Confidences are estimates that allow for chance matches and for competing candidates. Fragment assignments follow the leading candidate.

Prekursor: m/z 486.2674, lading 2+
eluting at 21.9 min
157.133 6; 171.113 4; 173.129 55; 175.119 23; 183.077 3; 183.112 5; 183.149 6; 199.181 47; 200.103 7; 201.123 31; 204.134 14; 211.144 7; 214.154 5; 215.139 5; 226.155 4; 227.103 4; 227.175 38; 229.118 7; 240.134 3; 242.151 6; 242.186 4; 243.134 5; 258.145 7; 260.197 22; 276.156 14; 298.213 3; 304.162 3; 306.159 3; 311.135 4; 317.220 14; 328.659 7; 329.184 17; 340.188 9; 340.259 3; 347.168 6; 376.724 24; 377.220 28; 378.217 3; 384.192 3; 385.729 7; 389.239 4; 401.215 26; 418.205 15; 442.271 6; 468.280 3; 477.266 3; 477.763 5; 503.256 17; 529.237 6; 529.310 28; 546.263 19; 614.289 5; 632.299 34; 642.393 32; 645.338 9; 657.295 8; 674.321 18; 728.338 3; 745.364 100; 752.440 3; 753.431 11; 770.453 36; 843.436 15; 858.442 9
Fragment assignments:
y1 +R: 175.119
y3 +GD: 347.168
y4 +A: 418.205
y5 +Q: 546.263
y6 +Q: 674.321
y7 +A: 745.364
y8 +L: 858.442
b2 +LL: 227.175
b3 +A: 298.213
y5-NH3: 529.237
y6-NH3: 657.295
y6-H2O^2: 328.659
y7-NH3: 728.338
a2: 199.181
prec-H2O^2: 477.266
Putative peptide: LLAQQAGDR
Chance of being right: 99%
Competing matches: -
PTMs: none
Explained intensity: 35%
Backbone bonds with an ion: 7 of 8
Taxon: Aquifex aeolicus
Neutral mass: 970.520 Da
Further peaks fit a co-eluting peptide: SIQIKPER [z=2] - b2 201.123, y2 304.162, b3 329.184, y3 401.215, y4 529.310, y5 642.393, y6 770.453

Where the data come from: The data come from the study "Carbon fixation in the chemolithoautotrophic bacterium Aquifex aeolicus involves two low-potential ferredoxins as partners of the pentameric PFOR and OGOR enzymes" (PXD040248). The biological source of the sample is Aquifex aeolicus. Conditions of this sample: strain: VF5; material: cells; medium: SME mineral medium with thiosulfate under H2/CO2; time: late exponential phase; extract: total protein extract (5% SDS), S-Trap digestion. Enzyme: trypsin. MS instrument: Q Exactive | fragmentation: HCD.